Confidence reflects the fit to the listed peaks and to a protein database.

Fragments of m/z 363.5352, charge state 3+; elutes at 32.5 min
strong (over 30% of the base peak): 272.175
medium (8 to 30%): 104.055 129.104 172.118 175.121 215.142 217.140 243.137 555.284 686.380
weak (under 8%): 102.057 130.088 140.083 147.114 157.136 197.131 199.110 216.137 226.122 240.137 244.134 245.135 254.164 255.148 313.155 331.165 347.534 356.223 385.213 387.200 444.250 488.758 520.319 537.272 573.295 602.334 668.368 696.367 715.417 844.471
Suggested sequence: MIEISKDPR
Estimated probability: 0.99
Could also be: none
Mods: none | Molecular formula: C46H81N13O15S | Error: +13.0 ppm | Explained intensity: 75% | Cleavages seen: 6 of 8 | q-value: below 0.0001 | Precursor neutral mass: 1087.584 Da
Identified fragments:
175.121,y1+
272.175,y2+
387.200,y3+
602.334,y5+
715.417,y6+
844.471,y7+
245.135,b2+
254.164,y2-H2O+
255.148,y2-NH3+
217.140,a2+
215.142,int IE-CO
216.137,int SK
243.137,int IE
244.134,int KD
313.155,int SKD-H2O
331.165,int SKD
356.223,int IEI
444.250,int ISKD
102.057,immonium E
104.055,immonium M

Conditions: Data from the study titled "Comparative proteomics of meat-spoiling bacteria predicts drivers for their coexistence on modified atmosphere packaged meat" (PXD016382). The sample: material: bacterial cells; medium: meat simulation medium; time: exponential growth phase. Digested with trypsin. The instrument in this experiment was Q Exactive HF-X; ions were fragmented by HCD.